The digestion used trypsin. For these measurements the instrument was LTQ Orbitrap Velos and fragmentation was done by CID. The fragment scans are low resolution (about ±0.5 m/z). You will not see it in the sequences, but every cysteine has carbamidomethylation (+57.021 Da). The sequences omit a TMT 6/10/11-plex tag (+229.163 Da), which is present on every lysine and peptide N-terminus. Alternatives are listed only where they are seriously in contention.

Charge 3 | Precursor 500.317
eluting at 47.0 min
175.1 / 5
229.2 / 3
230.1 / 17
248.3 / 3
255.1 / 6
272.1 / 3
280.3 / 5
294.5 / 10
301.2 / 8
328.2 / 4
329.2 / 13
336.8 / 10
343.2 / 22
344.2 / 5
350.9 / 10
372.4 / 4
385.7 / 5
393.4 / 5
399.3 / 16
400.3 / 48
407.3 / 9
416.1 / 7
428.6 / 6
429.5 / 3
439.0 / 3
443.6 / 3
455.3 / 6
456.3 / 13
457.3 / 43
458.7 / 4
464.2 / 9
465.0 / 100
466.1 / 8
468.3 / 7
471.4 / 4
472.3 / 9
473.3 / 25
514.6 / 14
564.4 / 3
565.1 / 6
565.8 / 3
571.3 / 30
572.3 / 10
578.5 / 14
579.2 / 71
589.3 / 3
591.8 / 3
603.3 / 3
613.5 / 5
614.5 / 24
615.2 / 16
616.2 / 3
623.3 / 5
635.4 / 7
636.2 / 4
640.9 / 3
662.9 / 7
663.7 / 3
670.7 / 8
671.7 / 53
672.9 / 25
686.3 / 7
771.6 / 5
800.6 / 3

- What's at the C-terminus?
  That is arginine (R).

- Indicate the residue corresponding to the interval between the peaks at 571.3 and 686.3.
  The peaks are 115.0 apart, matching aspartate (D) with residue mass 115.0.

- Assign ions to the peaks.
  175.1: y1+; 272.1: y2+; 294.5: b1++; 343.2: y3+; 350.9: b2++; 400.3: y7++; 407.3: b3++; 465.0: b4++; 472.3: y4+; 514.6: b5++; 571.3: y5+; 572.3: y5+ iso1; 579.2: b6++; 614.5: b7++; 662.9: b8++; 686.3: y6+

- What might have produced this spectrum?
  KILDVEAPR (very high)